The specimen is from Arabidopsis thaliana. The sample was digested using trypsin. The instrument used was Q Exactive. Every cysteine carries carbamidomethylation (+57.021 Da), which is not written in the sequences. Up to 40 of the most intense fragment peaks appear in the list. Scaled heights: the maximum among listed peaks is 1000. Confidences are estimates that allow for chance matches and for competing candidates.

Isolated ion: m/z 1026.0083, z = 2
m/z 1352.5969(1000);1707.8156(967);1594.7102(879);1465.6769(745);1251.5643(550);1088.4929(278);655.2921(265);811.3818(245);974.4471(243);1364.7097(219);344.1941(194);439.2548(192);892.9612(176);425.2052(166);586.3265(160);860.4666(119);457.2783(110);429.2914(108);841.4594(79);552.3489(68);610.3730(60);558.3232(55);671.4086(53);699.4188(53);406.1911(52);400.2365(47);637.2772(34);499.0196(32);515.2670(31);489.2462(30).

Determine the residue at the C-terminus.
Lysine [K].

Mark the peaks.
425.2052 = y3; 655.2921 = y5; 811.3818 = y7; 974.4471 = y8; 1088.4929 = y9; 1251.5643 = y10; 1352.5969 = y11; 1465.6769 = y12; 1594.7102 = y13; 1707.8156 = y14; 344.1941 = b3; 457.2783 = b4; 586.3265 = b5; 699.4188 = b6; 637.2772 = y5-18; 671.4086 = a6; 439.2548 = int PVLE

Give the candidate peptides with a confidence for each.
FPVLELTYNYGVTEYDK, very strong

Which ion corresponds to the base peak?
The peak at m/z 1352.5969 belongs to y11, i.e. the last 11 residues (TYNYGVTEYDK), charge 1+.

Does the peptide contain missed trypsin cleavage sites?
Zero.